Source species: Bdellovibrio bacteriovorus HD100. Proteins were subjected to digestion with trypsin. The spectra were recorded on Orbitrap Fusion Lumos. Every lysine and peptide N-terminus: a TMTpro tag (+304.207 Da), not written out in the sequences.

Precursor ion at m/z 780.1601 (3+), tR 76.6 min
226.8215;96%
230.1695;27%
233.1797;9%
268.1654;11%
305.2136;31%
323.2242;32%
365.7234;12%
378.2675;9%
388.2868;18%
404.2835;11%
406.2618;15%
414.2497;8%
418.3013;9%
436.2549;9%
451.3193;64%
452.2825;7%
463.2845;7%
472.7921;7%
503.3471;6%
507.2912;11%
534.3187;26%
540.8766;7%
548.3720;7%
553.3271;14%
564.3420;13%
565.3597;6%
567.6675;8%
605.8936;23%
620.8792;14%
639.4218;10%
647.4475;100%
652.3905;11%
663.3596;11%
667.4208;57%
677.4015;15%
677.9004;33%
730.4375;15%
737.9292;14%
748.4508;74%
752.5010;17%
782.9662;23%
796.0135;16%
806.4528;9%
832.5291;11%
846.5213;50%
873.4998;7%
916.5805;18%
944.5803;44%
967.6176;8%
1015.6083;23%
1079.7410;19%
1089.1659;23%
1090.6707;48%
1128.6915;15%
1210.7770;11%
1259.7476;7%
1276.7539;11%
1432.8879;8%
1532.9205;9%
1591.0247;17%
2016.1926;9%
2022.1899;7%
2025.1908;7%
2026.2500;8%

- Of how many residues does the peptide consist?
  Length: 14 residues.

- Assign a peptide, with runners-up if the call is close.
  {"TGALTPVAIMKPVK": "99%"}

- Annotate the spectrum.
  b5+: 748.45
y1+: 451.32
b11++: 846.52
b7+: 944.58
whole tag: 305.21
b3+: 534.32
y5++: 605.89
b8+: 1015.61
y4+: 1079.74
a7+: 916.58
y9+: 1591.02
y9++: 796.01
b9+: 1128.69
b5-H2O+: 730.44
b1+: 406.26
int(PVA): 268.17
y5+: 1210.78
a1+: 378.27
b2+: 463.28